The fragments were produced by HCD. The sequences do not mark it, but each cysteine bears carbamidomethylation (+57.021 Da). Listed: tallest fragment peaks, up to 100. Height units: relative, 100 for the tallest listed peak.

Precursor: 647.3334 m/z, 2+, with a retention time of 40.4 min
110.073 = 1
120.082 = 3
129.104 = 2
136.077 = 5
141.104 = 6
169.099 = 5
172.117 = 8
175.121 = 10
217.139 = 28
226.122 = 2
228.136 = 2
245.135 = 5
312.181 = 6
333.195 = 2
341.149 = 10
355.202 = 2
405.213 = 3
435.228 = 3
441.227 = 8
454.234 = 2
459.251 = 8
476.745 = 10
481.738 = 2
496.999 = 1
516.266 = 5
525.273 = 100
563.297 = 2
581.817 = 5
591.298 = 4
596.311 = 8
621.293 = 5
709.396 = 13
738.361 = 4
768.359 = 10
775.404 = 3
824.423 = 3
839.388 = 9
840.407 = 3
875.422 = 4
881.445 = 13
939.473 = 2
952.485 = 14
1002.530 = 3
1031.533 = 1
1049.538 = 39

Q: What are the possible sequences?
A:
#1 MLPAGDLHFHR, probability 99%

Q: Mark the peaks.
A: 110.073 is immonium H | 120.082 is immonium F | 141.104 is PA-CO internal | 169.099 is PA internal | 175.121 is y1+ | 217.139 is a2+ | 226.122 is PAG internal | 245.135 is b2+ | 312.181 is y2+ | 341.149 is PAGD internal | 355.202 is y5++ | 441.227 is y7++ | 454.234 is PAGDL internal | 459.251 is y3+ | 476.745 is y8++ | 516.266 is y9-H2O++ | 525.273 is y9++ | 581.817 is y10++ | 591.298 is PAGDLH internal | 596.311 is y4+ | 709.396 is y5+ | 824.423 is y6+ | 881.445 is y7+ | 952.485 is y8+ | 1031.533 is y9-H2O+ | 1049.538 is y9+

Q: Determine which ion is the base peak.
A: What appears at m/z 525.273 is y9++, namely the last 9 residues (PAGDLHFHR), charge 2+.